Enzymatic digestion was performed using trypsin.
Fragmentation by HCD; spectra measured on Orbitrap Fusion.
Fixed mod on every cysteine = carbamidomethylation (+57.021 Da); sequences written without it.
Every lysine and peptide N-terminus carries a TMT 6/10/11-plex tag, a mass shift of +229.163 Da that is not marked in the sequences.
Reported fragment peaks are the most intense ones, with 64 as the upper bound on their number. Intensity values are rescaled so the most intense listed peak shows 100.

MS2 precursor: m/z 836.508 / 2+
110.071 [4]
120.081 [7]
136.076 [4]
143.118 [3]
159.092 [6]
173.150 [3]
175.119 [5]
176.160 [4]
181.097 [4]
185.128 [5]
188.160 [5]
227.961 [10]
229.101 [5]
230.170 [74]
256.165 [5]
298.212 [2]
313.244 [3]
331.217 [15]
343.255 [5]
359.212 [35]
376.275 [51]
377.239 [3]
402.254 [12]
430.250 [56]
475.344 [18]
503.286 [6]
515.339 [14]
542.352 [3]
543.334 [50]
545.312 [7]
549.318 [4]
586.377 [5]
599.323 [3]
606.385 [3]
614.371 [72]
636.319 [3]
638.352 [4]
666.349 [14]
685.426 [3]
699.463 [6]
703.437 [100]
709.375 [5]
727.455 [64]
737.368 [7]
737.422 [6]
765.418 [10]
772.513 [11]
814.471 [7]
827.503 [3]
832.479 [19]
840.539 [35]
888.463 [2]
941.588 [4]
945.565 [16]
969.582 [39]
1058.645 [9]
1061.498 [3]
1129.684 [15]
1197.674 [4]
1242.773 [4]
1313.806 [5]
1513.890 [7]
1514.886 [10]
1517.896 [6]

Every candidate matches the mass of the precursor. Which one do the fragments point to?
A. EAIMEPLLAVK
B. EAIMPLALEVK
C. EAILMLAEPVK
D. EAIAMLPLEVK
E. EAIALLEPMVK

Answer E: EAIALLEPMVK. Count the b and y ions that match: 9 for A, 9 for B, 9 for C, 11 for D and 18 for E.

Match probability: 99%
Assignments: int. AI = 185.128; int. PM = 229.101; tag ion = 230.170; int. AIA = 256.165; int. IAL = 298.212; a1 = 331.217; b1 = 359.212; y1 = 376.275; a2 = 402.254; b2 = 430.250; y2 = 475.344; a3 = 515.339; b3 = 543.334; a4 = 586.377; y3 = 606.385; b4 = 614.371; y4-H2O = 685.426; a5 = 699.463; y4 = 703.437; b5 = 727.455; y5-H2O = 814.471; p-H2O^2 = 827.503; y5 = 832.479; b6 = 840.539; a7 = 941.588; y6 = 945.565; b7 = 969.582; y7 = 1058.645; y8 = 1129.684; b9 = 1197.674; y9 = 1242.773; y10 = 1313.806